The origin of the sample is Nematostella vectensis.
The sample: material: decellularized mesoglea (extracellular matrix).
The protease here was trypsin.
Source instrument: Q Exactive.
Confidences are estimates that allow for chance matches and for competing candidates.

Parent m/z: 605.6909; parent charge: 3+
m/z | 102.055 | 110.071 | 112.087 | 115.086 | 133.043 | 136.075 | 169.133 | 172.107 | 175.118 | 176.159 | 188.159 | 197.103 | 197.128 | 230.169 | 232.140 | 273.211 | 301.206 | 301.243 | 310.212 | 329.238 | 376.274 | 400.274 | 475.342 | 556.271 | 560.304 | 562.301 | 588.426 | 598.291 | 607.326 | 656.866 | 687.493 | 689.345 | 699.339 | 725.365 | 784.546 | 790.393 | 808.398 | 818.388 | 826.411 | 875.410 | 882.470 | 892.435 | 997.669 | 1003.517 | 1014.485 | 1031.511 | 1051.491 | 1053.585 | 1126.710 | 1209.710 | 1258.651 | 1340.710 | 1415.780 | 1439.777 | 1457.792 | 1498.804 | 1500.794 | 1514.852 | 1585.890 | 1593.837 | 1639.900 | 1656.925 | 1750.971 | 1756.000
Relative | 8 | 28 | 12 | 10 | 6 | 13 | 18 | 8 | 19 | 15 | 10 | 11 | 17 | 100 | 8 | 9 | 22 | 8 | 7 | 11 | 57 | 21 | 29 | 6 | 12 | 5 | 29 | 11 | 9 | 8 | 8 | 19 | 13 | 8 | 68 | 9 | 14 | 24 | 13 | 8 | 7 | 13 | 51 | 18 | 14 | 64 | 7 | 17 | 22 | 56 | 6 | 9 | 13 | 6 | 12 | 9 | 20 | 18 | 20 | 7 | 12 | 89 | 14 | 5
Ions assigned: 230.169 -> tag ion, 784.546 -> y5, 1031.511 -> b7, 376.274 -> y1, 997.669 -> y7, 588.426 -> y3, 475.342 -> y2, 818.388 -> b5, 1126.710 -> y8, 301.206 -> b1, 400.274 -> b2, 689.345 -> b4, 1003.517 -> a7, 1514.852 -> y11, 169.133 -> int. PV-28, 197.128 -> int. PV, 1014.485 -> b7-17, 1415.780 -> y10, 112.087 -> immonium R-17, 560.304 -> b3, 273.211 -> a1, 790.393 -> a5, 1340.710 -> b10, 687.493 -> y4, 875.410 -> b6, 102.055 -> immonium E, 310.212 -> int. PVI, 133.043 -> immonium C(cam), 1439.777 -> b11, 556.271 -> b8-17(2+)
Candidates:
1. [+229.1629]-AVC[+57.0215]EEGRPVIVK[+229.1629] [99%]
Theoretical neutral mass: 1814.0490 Da
Precursor mass error: +1.0 ppm
Bond coverage: 11 of 11
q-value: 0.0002
Protein match: Myotubularin phosphatase domain-containing protein (NEMVEDRAFT_v1g189208, A7SFD9)
Position in protein: 349-360
Protein's organism: Nematostella vectensis
Residues the ladder does not order: none